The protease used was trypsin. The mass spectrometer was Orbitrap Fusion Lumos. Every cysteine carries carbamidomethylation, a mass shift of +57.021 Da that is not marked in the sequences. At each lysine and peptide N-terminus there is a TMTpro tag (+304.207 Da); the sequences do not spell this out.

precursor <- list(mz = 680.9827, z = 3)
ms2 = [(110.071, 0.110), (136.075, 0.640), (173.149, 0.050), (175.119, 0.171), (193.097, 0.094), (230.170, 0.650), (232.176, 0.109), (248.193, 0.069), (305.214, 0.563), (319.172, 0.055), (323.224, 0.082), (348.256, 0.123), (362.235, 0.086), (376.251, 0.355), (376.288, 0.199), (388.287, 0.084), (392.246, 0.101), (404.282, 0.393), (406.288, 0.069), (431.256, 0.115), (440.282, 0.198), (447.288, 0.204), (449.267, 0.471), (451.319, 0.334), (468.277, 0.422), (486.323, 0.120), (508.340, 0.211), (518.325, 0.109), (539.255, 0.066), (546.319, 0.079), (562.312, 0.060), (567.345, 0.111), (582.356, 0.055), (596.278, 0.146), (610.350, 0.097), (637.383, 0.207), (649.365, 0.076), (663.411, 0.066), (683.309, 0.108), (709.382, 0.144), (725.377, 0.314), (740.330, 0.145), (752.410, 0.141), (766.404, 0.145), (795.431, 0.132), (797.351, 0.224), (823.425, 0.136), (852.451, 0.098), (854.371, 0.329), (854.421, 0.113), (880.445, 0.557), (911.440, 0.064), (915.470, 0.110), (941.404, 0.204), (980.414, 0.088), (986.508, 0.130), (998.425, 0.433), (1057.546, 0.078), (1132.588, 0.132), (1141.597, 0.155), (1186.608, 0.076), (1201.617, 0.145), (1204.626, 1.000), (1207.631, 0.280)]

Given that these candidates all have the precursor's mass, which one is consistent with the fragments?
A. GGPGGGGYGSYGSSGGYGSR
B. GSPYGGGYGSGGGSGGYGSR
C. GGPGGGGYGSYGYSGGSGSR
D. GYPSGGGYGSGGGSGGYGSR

The answer is B. For the b and y ions, the match counts are 6 for A, 17 for B, 3 for C and 15 for D.

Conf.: 99%
Assignments: 136.075 -> immonium Y, 305.214 -> whole tag, 880.445 -> b7, 449.267 -> b2, 998.425 -> y12, 854.371 -> y10, 797.351 -> y9, 941.404 -> y11, 175.119 -> y1, 596.278 -> y6, 740.330 -> y8, 766.404 -> b5, 709.382 -> b4, 823.425 -> b6, 795.431 -> a6, 431.256 -> b2-18, 518.325 -> a3, 683.309 -> y7, 852.451 -> a7, 980.414 -> y12-18, 362.235 -> b1, 546.319 -> b3, 539.255 -> y5, 319.172 -> y3